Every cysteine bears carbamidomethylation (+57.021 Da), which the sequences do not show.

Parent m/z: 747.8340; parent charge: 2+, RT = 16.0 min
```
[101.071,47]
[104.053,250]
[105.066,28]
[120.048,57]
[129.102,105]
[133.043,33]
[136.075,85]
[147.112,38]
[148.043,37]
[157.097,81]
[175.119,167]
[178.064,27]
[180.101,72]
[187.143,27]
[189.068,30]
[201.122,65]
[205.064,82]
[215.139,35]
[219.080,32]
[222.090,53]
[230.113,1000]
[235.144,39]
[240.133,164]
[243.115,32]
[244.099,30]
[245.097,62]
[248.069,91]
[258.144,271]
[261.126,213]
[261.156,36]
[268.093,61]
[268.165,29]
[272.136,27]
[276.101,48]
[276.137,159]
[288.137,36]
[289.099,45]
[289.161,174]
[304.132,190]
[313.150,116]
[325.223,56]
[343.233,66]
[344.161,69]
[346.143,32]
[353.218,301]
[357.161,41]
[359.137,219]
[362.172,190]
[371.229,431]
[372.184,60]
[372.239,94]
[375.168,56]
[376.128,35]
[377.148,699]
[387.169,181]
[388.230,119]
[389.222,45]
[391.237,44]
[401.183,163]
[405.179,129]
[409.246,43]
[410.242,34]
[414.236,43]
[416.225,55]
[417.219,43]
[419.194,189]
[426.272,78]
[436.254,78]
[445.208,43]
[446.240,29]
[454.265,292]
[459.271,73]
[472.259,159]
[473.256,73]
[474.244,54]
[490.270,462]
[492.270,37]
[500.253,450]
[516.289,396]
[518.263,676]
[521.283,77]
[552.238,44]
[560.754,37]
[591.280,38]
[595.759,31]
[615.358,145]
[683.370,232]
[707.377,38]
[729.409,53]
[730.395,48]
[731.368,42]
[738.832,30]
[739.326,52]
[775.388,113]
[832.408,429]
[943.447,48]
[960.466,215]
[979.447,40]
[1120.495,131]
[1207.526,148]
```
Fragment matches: 175.119 y1 +R | 289.161 y2 +N | 388.230 y3 +V | 459.271 y4 +A | 516.289 y5 +G | 615.358 y6 +V | 775.388 y7 +C | 832.408 y8 +G | 960.466 y9 +Q | 1120.495 y10 +C | 560.754 y10 2+ | 1207.526 y11 +S | 157.097 b2 +VG | 288.137 b3 +M | 375.168 b4 +S | 272.136 y2-NH3 | 943.447 y9-NH3 | 552.238 y10-NH3 2+ | 595.759 y11-NH3 2+ | 357.161 b4-H2O | 129.102 a2 | 738.832 prec-H2O 2+ | 739.326 prec-NH3 2+ | 276.101 internal GMS | 376.128 internal SCQ | 101.071 Q immonium | 104.053 M immonium | 133.043 C(cam) immonium
Potential peptides:
  VGMSCQGCVGAVNR 99%
Modifications: only the fixed ones
Elemental formula: C57H99N21O20S3
Precursor error: -0.2 ppm
Bond coverage: 12 of 13
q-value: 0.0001
Neutral mass: 1493.653 Da
Residues the ladder does not order: V1-G2

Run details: In terms of species, the sample is from Arabidopsis thaliana. Protease: trypsin. Instrument: LTQ (fragmentation by HCD).